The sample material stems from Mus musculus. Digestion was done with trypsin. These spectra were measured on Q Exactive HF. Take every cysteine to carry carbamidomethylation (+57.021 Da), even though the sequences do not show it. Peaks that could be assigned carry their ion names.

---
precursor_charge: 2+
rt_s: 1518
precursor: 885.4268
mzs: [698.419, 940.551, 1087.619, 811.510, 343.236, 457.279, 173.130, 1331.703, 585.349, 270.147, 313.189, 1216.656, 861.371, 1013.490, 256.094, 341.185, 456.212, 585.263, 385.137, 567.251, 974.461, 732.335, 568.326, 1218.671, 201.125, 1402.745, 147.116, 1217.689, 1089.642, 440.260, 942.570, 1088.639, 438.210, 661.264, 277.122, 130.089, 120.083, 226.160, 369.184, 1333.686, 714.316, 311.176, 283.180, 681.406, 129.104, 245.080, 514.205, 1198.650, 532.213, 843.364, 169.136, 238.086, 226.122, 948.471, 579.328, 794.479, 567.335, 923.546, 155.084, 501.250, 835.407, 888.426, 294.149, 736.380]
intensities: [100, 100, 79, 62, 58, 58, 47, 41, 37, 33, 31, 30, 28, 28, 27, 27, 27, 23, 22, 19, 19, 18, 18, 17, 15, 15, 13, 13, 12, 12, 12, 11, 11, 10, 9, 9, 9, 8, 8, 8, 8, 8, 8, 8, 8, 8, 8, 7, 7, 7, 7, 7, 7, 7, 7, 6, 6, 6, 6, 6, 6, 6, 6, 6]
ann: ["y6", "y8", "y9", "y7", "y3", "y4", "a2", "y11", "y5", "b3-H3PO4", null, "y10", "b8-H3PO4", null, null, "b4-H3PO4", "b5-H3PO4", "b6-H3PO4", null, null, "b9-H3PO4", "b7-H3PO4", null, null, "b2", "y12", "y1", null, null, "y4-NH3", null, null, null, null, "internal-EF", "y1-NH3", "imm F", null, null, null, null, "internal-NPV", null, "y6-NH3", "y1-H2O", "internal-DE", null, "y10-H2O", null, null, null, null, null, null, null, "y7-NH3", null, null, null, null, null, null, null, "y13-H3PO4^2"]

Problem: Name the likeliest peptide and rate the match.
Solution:
1. SLS(+79.97)ADEFEILQNPVK (prob. 98%)

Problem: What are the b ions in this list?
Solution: b2.

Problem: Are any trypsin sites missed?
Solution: Count: 0.